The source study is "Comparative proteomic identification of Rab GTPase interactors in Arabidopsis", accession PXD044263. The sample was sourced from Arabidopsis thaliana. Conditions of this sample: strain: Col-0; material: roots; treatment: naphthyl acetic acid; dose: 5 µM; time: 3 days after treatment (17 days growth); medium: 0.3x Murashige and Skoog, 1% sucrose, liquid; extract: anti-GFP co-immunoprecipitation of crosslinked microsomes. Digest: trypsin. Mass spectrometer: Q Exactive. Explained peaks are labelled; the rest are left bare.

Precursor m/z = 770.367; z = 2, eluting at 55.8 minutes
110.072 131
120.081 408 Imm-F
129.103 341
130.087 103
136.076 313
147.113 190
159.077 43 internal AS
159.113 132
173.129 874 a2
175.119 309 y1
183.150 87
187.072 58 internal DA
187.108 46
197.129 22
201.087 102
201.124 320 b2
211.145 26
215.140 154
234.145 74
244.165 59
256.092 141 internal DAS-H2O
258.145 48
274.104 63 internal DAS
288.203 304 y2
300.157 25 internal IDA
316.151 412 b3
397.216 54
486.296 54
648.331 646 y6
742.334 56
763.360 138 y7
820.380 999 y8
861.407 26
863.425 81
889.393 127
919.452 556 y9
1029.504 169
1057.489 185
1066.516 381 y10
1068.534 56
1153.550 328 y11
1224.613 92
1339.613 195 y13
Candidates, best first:
  SIDASFVGDSSGELR 99%
Molecular formula: C64H102N18O26
Calculated monoisotopic mass: 1538.7213 Da
Bonds covered: 10 of 14
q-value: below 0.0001
Neutral mass: 1538.719 Da